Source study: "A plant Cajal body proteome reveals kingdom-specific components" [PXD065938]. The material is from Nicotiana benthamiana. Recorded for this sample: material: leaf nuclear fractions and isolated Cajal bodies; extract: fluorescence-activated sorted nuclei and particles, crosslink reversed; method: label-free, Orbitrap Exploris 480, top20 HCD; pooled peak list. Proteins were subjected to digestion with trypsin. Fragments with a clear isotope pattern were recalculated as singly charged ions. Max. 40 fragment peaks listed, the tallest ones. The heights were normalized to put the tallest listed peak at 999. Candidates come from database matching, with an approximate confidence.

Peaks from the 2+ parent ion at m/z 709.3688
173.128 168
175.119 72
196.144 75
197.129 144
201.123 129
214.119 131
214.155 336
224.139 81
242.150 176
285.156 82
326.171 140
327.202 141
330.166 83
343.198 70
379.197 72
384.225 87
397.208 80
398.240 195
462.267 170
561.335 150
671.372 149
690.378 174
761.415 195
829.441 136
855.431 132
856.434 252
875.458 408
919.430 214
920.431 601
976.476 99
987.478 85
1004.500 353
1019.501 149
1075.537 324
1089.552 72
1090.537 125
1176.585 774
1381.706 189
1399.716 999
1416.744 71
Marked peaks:
* 175.119 = y1+
* 462.267 = y4+
* 561.335 = y5+
* 690.378 = y6+
* 761.415 = y7+
* 875.458 = y8+
* 1004.500 = y9+
* 1075.537 = y10+
* 1176.585 = y11+
* 242.150 = b2+
* 343.198 = b3+
* 987.478 = y9-NH3+
* 224.139 = b2-H2O+
* 326.171 = b3-NH3+
* 397.208 = b4-NH3+
* 214.155 = a2+
* 173.128 = SL-CO internal
* 201.123 = SL internal
Assignment: QLTAENAEVSSLR (confidence 0.99)
Chemical formula: C58H100N18O23
Mass error: +1.5 ppm
Intensity explained: 48%
Bonds covered: 9 of 12
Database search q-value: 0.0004
Observed mass: 1416.723 Da